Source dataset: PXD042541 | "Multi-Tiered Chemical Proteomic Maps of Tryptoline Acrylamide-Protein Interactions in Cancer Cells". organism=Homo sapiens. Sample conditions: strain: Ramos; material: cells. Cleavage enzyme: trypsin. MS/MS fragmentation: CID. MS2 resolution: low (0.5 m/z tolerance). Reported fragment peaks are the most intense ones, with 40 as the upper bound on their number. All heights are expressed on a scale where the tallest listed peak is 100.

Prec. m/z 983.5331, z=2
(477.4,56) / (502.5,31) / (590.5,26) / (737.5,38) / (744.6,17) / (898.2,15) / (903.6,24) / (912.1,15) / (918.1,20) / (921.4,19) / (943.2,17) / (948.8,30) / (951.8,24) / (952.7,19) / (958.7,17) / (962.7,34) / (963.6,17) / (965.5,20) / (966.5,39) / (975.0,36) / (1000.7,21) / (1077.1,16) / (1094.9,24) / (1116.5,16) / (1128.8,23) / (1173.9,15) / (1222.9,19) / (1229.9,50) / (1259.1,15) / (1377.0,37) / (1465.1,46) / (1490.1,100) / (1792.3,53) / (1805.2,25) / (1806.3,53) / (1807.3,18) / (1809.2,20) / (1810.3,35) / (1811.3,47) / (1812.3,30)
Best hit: [TMTpro]-GDLFTQQQLEVLDR
Estimated confidence: confident
Modified residues: a TMTpro tag on the N-terminus
Molecular formula: C80[13C]7H141N21[15N]2O28
Theoretical neutral mass: 1965.0492 Da
Mass error: +1.2 ppm
Source protein: Paired box protein Pax-5 (PAX5, Q02548)
Precursor neutral mass: 1965.052 Da
Order taken from the database: G1-D2, L9-E10, V11-D13
Fragment assignments:
(477.4,56) (b_2) / (502.5,31) (y_4) / (590.5,26) (b_3) / (737.5,38) (b_4) / (744.6,17) (y_6) / (898.2,15) (?) / (903.6,24) (?) / (912.1,15) (?) / (918.1,20) (?) / (921.4,19) (?) / (943.2,17) (?) / (948.8,30) (b_6-H2O) / (951.8,24) (?) / (952.7,19) (?) / (958.7,17) (?) / (962.7,34) (?) / (963.6,17) (?) / (965.5,20) (?) / (966.5,39) (b_6) / (975.0,36) (precursor-H2O(2+)) / (1000.7,21) (y_8) / (1077.1,16) (?) / (1094.9,24) (b_7) / (1116.5,16) (?) / (1128.8,23) (y_9) / (1173.9,15) (?) / (1222.9,19) (b_8) / (1229.9,50) (y_10) / (1259.1,15) (?) / (1377.0,37) (y_11) / (1465.1,46) (b_10) / (1490.1,100) (y_12) / (1792.3,53) (b_13) / (1805.2,25) (?) / (1806.3,53) (?) / (1807.3,18) (?) / (1809.2,20) (?) / (1810.3,35) (?) / (1811.3,47) (?) / (1812.3,30) (?)